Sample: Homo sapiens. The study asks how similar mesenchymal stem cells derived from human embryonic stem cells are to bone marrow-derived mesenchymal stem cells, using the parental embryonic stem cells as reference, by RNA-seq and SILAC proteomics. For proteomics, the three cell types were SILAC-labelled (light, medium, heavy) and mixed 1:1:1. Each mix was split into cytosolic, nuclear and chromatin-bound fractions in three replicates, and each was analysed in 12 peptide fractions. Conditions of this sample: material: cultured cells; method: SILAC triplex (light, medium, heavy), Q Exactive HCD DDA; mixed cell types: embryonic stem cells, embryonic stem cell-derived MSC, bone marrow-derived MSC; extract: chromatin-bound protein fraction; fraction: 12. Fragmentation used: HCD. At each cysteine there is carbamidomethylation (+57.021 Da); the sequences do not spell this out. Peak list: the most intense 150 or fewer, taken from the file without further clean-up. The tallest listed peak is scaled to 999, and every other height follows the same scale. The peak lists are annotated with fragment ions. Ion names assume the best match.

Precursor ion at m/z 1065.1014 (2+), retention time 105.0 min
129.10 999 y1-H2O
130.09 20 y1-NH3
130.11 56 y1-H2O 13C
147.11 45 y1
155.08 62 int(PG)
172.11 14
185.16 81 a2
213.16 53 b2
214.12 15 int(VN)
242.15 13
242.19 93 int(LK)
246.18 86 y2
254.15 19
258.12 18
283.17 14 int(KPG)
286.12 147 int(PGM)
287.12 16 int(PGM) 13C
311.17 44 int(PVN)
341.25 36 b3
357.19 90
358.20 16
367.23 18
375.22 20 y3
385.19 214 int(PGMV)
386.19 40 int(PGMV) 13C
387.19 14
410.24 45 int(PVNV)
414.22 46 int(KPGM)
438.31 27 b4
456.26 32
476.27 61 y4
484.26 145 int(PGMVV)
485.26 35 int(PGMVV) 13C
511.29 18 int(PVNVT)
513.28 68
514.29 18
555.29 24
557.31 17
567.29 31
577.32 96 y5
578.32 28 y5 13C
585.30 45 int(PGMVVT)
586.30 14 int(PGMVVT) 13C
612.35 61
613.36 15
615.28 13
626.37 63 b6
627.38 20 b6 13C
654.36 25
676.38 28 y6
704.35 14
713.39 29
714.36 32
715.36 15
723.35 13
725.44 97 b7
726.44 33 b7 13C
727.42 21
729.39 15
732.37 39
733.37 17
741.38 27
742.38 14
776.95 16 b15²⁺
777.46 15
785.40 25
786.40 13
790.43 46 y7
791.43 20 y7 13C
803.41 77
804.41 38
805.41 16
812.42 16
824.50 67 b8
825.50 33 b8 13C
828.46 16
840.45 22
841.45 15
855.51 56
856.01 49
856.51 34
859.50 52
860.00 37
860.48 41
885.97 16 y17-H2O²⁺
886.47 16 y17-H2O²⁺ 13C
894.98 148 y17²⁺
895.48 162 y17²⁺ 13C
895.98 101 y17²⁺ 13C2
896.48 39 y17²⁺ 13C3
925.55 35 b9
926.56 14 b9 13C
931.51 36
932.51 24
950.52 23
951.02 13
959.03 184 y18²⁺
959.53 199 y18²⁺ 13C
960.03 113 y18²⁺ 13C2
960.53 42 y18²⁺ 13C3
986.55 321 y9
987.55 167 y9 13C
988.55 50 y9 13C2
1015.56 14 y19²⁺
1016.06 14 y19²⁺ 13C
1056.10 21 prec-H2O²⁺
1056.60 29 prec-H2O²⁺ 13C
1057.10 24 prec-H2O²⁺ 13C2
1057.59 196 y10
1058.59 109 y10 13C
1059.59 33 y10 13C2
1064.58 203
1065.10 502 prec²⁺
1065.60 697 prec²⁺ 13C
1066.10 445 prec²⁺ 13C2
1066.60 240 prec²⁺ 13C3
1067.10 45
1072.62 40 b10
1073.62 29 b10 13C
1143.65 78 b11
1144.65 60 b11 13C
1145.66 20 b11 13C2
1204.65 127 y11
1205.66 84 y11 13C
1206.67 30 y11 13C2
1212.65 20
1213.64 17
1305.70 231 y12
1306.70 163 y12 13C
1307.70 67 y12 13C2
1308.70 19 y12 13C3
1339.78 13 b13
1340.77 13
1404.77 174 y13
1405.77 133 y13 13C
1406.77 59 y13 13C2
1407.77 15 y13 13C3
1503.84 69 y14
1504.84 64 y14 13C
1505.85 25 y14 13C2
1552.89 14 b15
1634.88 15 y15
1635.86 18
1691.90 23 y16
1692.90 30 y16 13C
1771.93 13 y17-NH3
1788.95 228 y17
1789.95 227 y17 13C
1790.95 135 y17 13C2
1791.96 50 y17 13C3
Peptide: VLKPGMVVTFAPVNVTTEVK
ID confidence: confident
Formula: C98H165N23O27S | Precursor mass error: -3.9 ppm | Matched intensity: 85% | Measured neutral mass: 2128.188 Da